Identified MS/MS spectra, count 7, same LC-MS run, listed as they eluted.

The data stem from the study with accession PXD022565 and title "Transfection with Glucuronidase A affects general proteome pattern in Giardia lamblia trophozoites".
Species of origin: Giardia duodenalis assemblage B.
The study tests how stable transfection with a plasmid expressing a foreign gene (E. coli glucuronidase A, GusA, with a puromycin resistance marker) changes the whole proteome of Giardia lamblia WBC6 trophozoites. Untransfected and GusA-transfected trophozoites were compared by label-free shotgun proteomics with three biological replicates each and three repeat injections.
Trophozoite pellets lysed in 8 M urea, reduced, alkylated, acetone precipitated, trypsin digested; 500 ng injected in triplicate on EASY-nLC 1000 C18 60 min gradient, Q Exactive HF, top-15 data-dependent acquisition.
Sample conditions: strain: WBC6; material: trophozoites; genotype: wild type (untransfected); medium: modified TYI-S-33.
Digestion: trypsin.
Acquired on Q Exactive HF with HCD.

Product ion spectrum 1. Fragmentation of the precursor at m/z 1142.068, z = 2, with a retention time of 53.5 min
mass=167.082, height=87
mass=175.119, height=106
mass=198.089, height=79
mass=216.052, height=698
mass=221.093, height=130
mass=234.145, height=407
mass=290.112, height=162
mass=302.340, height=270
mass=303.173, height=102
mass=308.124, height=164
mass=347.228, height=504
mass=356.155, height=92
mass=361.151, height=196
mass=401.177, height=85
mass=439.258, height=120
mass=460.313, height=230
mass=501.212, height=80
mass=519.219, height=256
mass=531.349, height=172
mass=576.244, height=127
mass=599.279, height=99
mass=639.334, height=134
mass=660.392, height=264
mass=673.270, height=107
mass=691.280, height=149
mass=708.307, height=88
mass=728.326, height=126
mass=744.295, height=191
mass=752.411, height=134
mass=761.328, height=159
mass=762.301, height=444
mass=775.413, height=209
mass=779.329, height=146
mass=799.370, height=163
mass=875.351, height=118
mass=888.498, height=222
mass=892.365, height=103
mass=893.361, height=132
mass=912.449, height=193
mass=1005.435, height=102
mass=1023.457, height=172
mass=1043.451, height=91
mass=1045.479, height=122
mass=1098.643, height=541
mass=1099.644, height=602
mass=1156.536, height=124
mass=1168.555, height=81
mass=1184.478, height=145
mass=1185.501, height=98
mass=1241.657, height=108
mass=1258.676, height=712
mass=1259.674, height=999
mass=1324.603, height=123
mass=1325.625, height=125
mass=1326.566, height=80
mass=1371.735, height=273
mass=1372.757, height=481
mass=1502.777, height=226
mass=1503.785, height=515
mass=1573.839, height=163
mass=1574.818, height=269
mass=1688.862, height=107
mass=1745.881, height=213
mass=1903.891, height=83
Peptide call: YGSAGTGNAMIC(cam)PILDEAILSK with an M+2 precursor (very high, 99%)
Monoisotopic mass: 2280.1130 Da
Matched intensity: 65%
Measured neutral mass: 2282.121 Da (M+2 peak)
Peak identities: 221.09 -> b2; 234.15 -> y2; 290.11 -> b3-H2O; 308.12 -> b3; 347.23 -> y3; 361.15 -> b4-H2O; 439.26 -> internal PILD; 460.31 -> y4; 519.22 -> b6-H2O; 531.35 -> y5; 576.24 -> b7-H2O; 639.33 -> internal PILDEA; 660.39 -> y6; 691.28 -> b8-NH3; 708.31 -> b8; 761.33 -> b9-H2O; 762.30 -> b9-NH3; 775.41 -> y7; 779.33 -> b9; 888.50 -> y8; 892.37 -> b10-H2O; 893.36 -> b10-NH3; 1005.44 -> b11-H2O; 1023.46 -> b11; 1098.64 -> y10; 1099.64 -> y10 M+1; 1241.66 -> y11-NH3; 1258.68 -> y11; 1259.67 -> y11 M+1; 1371.74 -> y12; 1502.78 -> y13; 1503.79 -> y13 M+1; 1573.84 -> y14

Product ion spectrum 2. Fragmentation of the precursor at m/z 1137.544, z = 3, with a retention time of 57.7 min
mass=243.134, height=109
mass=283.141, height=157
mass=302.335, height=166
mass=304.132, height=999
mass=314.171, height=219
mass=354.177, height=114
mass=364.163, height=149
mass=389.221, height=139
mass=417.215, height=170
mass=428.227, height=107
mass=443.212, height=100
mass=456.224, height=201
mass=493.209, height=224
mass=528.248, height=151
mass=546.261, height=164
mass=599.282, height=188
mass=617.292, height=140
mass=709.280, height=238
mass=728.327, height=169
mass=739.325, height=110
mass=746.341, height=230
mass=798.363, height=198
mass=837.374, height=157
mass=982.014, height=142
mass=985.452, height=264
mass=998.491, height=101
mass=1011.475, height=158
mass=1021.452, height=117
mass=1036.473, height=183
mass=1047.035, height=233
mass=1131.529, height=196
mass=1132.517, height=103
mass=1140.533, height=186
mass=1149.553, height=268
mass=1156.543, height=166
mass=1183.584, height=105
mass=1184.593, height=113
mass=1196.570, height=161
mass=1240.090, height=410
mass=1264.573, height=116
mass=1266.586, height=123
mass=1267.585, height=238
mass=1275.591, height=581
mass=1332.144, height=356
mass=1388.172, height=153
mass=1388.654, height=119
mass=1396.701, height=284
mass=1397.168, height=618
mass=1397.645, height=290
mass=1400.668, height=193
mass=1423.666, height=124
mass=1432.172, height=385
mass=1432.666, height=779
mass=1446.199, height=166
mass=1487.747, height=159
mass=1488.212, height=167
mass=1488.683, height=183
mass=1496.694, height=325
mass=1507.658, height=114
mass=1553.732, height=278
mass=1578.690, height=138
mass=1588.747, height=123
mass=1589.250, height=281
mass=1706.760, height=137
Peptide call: TMALEAEIASLQESLDKANEDLAQKTDEC(cam)GK with an M+2 precursor (very high, 99%)
Monoisotopic mass: 3407.6072 Da
Matched intensity: 63%
Measured neutral mass: 3409.610 Da (M+2 peak)
Peak identities: 243.13 -> internal LE; 304.13 -> b3; 314.17 -> internal ALE; 364.16 -> y3; 389.22 -> a4; 417.22 -> b4; 443.21 -> internal LEAE; 493.21 -> y4; 528.25 -> b5-H2O; 546.26 -> b5; 599.28 -> b6-H2O; 617.29 -> b6; 709.28 -> y6; 728.33 -> b7-H2O; 746.34 -> b7; 837.37 -> y7; 1011.48 -> y18++; 1036.47 -> y9; 1131.53 -> y10-H2O; 1132.52 -> y10-NH3; 1149.55 -> y10; 1196.57 -> y21++; 1240.09 -> y22++; 1264.57 -> y11; 1266.59 -> y23-H2O++; 1275.59 -> y23++; 1332.14 -> y24++; 1388.17 -> y25-NH3++; 1423.67 -> y26-NH3++; 1432.17 -> y26++; 1432.67 -> y26++ M+1; 1488.21 -> y27-NH3++; 1496.69 -> y27++; 1507.66 -> y13; 1578.69 -> y14; 1588.75 -> y29++; 1589.25 -> y29++ M+1

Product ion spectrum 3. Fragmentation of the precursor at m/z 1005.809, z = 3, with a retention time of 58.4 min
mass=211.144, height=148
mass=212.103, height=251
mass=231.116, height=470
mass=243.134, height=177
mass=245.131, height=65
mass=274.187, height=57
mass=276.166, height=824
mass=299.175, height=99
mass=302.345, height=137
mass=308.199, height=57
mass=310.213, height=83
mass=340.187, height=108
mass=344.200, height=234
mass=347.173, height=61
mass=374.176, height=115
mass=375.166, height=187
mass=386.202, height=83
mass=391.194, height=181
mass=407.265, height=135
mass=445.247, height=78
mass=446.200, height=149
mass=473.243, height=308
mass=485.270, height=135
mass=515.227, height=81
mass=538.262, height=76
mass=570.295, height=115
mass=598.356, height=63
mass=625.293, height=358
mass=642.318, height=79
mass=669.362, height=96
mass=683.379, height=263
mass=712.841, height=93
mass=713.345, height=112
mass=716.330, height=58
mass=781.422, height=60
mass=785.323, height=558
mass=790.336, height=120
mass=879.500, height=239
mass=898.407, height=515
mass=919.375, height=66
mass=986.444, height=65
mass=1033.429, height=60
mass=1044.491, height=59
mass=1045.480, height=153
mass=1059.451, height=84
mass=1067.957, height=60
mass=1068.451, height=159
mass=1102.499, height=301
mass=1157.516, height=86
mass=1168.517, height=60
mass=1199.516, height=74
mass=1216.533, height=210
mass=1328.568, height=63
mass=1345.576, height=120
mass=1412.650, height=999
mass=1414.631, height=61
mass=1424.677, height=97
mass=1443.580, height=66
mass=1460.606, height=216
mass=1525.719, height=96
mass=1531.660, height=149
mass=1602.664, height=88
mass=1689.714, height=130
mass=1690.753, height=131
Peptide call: VMLEPIPVPNYASAADENGFLC(cam)SFDTR with an M+2 precursor (high, 95%); else VMLEPIPVPN(deam)YASAADENGFLC(cam)SFDTR with an M+1 precursor (very low, 5%)
Monoisotopic mass: 3012.3997 Da
Matched intensity: 71%
Measured neutral mass: 3014.405 Da (M+2 peak)
Peak identities for the first candidate: 211.14 -> internal PI; 212.10 -> internal PN; 231.12 -> b2; 243.13 -> internal LE; 245.13 -> internal ML; 276.17 -> y2; 308.20 -> internal PIP; 310.21 -> internal IPV; 340.19 -> internal LEP; 344.20 -> b3; 374.18 -> internal MLE; 375.17 -> internal PNY; 391.19 -> y3; 407.27 -> internal PIPV; 445.25 -> a4; 446.20 -> internal PNYA; 473.24 -> b4; 538.26 -> y4; 570.30 -> b5; 625.29 -> y5; 683.38 -> b6; 785.32 -> y6; 879.50 -> b8; 898.41 -> y7; 1045.48 -> y8; 1059.45 -> y19-NH3++; 1067.96 -> y19++; 1068.45 -> y19++ M+1; 1102.50 -> y9; 1157.52 -> y21-NH3++; 1199.52 -> y10-NH3; 1216.53 -> y10; 1328.57 -> y11-NH3; 1345.58 -> y11; 1443.58 -> y12-NH3; 1460.61 -> y12; 1531.66 -> y13; 1689.71 -> y15

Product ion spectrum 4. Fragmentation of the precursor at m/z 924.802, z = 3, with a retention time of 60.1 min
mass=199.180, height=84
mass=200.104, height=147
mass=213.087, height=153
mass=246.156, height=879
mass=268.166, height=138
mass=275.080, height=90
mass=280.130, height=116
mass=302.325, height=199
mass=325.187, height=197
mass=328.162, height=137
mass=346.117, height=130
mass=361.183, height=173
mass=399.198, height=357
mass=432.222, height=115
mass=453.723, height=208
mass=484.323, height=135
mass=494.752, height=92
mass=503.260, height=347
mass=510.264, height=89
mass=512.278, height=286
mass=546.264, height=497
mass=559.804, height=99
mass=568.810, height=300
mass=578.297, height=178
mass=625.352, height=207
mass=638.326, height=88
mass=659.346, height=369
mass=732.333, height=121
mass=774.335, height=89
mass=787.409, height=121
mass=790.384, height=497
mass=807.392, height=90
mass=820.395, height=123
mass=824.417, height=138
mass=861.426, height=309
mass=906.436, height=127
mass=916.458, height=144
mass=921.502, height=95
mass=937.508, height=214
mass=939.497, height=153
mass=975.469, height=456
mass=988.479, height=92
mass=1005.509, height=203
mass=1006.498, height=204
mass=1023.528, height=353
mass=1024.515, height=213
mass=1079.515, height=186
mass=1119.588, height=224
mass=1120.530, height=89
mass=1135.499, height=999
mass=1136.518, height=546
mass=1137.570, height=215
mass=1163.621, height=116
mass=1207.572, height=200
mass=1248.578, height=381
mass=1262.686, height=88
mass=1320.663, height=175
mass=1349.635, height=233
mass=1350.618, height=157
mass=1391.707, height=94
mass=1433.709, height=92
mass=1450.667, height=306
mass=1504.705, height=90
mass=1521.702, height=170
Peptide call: QAPLNANQSVIIATTLC(cam)NAMLNADAR with an M+2 precursor (very high, 99%)
Monoisotopic mass: 2769.3902 Da
Matched intensity: 56%
Measured neutral mass: 2771.384 Da (M+2 peak)
Peak identities: 200.10 -> b2; 246.16 -> y2; 275.08 -> internal C(cam)N; 280.13 -> b3-NH3; 325.19 -> internal PLN; 346.12 -> internal C(cam)NA; 361.18 -> y3; 432.22 -> y4; 510.26 -> internal PLNAN; 546.26 -> y5; 578.30 -> b6-NH3; 638.33 -> internal PLNANQ; 659.35 -> y6; 790.38 -> y7; 820.40 -> b8-NH3; 861.43 -> y8; 906.44 -> b9-H2O; 975.47 -> y9; 1005.51 -> b10-H2O; 1006.50 -> b10-NH3; 1023.53 -> b10; 1119.59 -> b11-NH3; 1135.50 -> y10; 1248.58 -> y11; 1349.64 -> y12; 1450.67 -> y13; 1504.71 -> y14-NH3; 1521.70 -> y14

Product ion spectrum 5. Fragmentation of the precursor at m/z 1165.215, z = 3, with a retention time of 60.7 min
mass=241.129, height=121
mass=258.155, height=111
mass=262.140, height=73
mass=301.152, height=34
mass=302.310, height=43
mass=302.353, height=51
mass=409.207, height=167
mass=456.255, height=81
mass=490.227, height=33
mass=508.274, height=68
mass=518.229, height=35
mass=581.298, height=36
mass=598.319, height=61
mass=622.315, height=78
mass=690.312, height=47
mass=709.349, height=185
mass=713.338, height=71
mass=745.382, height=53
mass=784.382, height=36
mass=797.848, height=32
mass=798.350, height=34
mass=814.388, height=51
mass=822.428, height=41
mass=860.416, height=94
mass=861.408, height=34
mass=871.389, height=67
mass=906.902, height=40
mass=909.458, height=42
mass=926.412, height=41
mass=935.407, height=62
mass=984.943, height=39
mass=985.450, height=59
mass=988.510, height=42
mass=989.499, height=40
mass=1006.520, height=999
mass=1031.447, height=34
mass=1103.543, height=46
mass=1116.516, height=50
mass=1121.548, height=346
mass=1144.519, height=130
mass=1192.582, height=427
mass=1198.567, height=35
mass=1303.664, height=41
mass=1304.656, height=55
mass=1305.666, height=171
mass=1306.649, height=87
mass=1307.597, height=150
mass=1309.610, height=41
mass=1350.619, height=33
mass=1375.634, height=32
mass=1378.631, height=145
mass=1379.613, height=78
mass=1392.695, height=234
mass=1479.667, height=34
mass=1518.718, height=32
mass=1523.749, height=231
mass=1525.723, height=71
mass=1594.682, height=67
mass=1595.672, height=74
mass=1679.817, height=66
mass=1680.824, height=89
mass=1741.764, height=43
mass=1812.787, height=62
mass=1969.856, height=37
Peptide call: TRPTPC(cam)TGC(cam)LYATDFAGVMSLADPSLSNVFDK with an M+2 precursor (very high, 99%)
Monoisotopic mass: 3490.6207 Da
Matched intensity: 84%
Measured neutral mass: 3492.623 Da (M+2 peak)
Peak identities: 241.13 -> b2-NH3; 258.16 -> b2; 262.14 -> y2; 301.15 -> internal SNV; 409.21 -> y3; 456.26 -> b4; 508.27 -> y4; 598.32 -> internal PSLSNV; 622.32 -> y5; 709.35 -> y6; 713.34 -> b6; 797.85 -> b14++; 798.35 -> b14++ M+1; 814.39 -> b7; 822.43 -> y7; 871.39 -> b15++; 906.90 -> b16++; 909.46 -> y8; 926.41 -> b17-H2O++; 935.41 -> b17++; 984.94 -> b18++; 985.45 -> b18++ M+1; 988.51 -> y9-H2O; 989.50 -> y9-NH3; 1006.52 -> y9; 1031.45 -> b9; 1103.54 -> y10-H2O; 1121.55 -> y10; 1144.52 -> b10; 1192.58 -> y11; 1305.67 -> y12; 1307.60 -> b11; 1350.62 -> a12; 1378.63 -> b12; 1392.70 -> y13; 1479.67 -> b13; 1518.72 -> y28++; 1523.75 -> y14; 1594.68 -> b14; 1595.67 -> b14 M+1; 1679.82 -> y16; 1680.82 -> y16 M+1; 1741.76 -> b15; 1812.79 -> b16

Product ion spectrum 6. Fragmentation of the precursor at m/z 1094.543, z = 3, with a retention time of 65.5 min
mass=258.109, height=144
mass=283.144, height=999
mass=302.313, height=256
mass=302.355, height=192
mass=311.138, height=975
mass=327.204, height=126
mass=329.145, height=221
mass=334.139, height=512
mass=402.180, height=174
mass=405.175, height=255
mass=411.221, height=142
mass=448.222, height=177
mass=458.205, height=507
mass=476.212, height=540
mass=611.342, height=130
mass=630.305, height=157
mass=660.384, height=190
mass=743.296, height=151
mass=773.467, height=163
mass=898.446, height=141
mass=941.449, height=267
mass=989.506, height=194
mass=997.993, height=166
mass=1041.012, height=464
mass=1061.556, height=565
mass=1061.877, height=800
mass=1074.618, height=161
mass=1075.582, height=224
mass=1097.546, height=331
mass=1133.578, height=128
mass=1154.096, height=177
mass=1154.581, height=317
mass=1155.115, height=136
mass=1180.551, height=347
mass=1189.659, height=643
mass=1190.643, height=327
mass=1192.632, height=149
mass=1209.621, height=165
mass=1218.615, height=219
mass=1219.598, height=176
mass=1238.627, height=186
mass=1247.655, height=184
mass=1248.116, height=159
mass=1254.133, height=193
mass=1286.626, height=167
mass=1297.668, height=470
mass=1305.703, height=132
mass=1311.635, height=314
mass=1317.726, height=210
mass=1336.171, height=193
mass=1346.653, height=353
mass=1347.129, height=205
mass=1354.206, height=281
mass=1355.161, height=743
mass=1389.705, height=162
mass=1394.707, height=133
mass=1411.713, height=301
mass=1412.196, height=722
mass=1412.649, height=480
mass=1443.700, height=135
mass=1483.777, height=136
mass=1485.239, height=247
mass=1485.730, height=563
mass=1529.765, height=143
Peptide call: FYFLSDAELLSILSQTRDPNC(cam)VQPYFR with an M+2 precursor (high, 90%)
Monoisotopic mass: 3278.6070 Da
Matched intensity: 37%
Measured neutral mass: 3280.607 Da (M+2 peak)
Peak identities: 283.14 -> a2; 311.14 -> b2; 458.21 -> b3; 1041.01 -> y17++; 1097.55 -> y18++; 1154.10 -> y19++; 1180.55 -> y9; 1209.62 -> y20-H2O++; 1218.62 -> y20++; 1254.13 -> y21++; 1286.63 -> b11; 1311.64 -> y22++; 1346.65 -> y23-NH3++; 1355.16 -> y23++; 1411.71 -> y24++; 1485.24 -> y25++; 1485.73 -> y25++ M+1

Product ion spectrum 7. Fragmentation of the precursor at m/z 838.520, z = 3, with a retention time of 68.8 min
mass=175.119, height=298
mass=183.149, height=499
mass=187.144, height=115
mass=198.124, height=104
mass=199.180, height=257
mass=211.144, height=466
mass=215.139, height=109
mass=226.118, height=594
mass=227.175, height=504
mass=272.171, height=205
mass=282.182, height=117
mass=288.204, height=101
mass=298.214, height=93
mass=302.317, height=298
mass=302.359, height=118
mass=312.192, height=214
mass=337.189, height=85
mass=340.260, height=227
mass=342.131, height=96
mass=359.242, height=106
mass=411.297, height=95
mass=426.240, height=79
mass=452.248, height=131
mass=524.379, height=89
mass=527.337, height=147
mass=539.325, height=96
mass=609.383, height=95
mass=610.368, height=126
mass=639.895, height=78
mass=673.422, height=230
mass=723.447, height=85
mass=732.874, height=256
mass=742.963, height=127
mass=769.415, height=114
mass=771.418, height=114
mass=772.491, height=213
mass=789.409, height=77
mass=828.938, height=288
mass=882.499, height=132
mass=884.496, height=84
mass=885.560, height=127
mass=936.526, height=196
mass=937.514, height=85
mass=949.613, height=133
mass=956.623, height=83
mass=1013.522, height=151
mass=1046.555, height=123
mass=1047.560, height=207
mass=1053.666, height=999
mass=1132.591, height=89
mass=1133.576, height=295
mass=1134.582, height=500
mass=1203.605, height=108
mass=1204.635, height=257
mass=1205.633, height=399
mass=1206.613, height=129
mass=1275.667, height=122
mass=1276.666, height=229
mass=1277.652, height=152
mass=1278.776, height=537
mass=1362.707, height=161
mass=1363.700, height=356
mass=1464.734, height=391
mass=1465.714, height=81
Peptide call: LLLLASGPLALATPQPAIVGLLSGVK with an M+1 precursor (high, 90%)
Monoisotopic mass: 2511.5404 Da
Matched intensity: 29%
Measured neutral mass: 2512.538 Da (M+1 peak)
Peak identities: 199.18 -> a2; 227.18 -> b2; 282.18 -> internal PLA; 298.21 -> internal LLA; 340.26 -> b3; 411.30 -> internal LLLA; 524.38 -> b5; 527.34 -> y11++; 639.90 -> y13++; 673.42 -> y7; 772.49 -> y8; 949.61 -> b10; 956.62 -> y10; 1053.67 -> y11; 1278.78 -> y13